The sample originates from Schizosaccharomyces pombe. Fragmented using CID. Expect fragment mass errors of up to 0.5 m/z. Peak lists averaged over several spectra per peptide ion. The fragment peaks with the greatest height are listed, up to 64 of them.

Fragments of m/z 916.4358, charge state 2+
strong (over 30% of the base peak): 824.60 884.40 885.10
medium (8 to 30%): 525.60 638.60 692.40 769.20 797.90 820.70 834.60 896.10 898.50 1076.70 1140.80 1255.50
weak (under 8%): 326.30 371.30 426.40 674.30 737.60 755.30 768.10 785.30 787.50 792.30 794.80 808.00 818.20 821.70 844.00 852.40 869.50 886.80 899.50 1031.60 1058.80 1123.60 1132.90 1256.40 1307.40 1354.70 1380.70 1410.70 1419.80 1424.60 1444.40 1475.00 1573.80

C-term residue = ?
K = lysine.

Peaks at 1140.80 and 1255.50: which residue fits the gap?
That is a gap of 114.70, so it matches aspartate (D) (residue mass 115.03).

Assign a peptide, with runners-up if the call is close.
- SPNDYDQQM[Oxidation]VLHQIK (prob. 0.99)

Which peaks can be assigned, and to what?
371.30	y3-NH3
525.60	y4
638.60	y5
674.30	b6-H2O
692.40	b6
737.60	y6
820.70	b7
821.70	b7 iso1
824.60	y13 2+
834.60	b14-H2O 2+
884.40	y7
1140.80	y9
1255.50	y10
1256.40	y10 iso1

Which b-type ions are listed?
b6 and b7.

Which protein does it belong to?
Myosin-1 (myo1, Q9Y7Z8), residues 618 to 632.

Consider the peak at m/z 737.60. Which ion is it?
m/z: 737.60 | Ion: y6 | Description: the last 6 residues (VLHQIK), charge 1+

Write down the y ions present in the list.
y4, y5, y6, y7, y9, y10 and y13.